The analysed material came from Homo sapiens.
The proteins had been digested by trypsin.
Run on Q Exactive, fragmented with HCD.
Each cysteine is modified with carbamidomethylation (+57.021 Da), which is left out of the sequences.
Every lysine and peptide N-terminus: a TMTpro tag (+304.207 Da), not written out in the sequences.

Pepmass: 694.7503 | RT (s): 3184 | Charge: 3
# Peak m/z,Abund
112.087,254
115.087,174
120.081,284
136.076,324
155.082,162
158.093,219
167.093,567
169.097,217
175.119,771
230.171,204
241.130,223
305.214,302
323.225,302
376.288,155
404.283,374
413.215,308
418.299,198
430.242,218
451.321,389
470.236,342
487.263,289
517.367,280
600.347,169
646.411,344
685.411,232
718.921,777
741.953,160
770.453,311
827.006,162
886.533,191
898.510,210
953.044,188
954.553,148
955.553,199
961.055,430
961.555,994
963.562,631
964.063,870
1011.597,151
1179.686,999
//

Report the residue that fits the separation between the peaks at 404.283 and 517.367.
The spacing of 113.084 matches leucine or isoleucine (L/I), whose residue mass is 113.084.

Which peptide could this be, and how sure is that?
VLETRPALQGLLGPGTR, 99%

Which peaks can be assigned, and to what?
- 112.087: imm. R-NH3
- 155.082: internal GP
- 158.093: y1-NH3
- 169.097: internal PA
- 175.119: y1
- 305.214: tag ion
- 376.288: a1
- 404.283: b1
- 413.215: y4-NH3
- 430.242: y4
- 470.236: y5-NH3
- 487.263: y5
- 517.367: b2
- 600.347: y6
- 646.411: b3
- 685.411: b10 2+
- 718.921: y14 2+
- 741.953: b11 2+
- 770.453: y8
- 827.006: b13 2+
- 886.533: b5-NH3
- 898.510: y9
- 1011.597: y10
- 1179.686: y12